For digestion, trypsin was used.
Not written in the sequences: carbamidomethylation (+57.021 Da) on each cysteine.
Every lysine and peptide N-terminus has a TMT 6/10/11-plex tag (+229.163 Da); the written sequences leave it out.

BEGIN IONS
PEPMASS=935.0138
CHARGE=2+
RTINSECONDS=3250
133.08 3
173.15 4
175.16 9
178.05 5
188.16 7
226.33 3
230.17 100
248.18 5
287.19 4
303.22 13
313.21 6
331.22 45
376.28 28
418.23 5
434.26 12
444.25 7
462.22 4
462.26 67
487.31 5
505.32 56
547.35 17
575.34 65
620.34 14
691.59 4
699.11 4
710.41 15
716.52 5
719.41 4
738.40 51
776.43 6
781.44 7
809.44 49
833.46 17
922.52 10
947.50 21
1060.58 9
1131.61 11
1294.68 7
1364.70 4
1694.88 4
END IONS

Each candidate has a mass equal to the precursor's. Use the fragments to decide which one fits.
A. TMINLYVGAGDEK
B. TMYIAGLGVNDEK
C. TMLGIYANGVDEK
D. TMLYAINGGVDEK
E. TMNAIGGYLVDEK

Best fit: D

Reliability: 99%
Labelled peaks: 230.17 = tag ion; 303.22 = a1; 331.22 = b1; 376.28 = y1; 434.26 = a2; 444.25 = b2-H2O; 462.26 = b2; 487.31 = y2-H2O; 505.32 = y2; 547.35 = a3; 575.34 = b3; 620.34 = y3; 710.41 = a4; 719.41 = y4; 738.40 = b4; 776.43 = y5; 781.44 = a5; 809.44 = b5; 833.46 = y6; 922.52 = b6; 947.50 = y7; 1060.58 = y8; 1131.61 = y9; 1294.68 = y10; 1364.70 = b11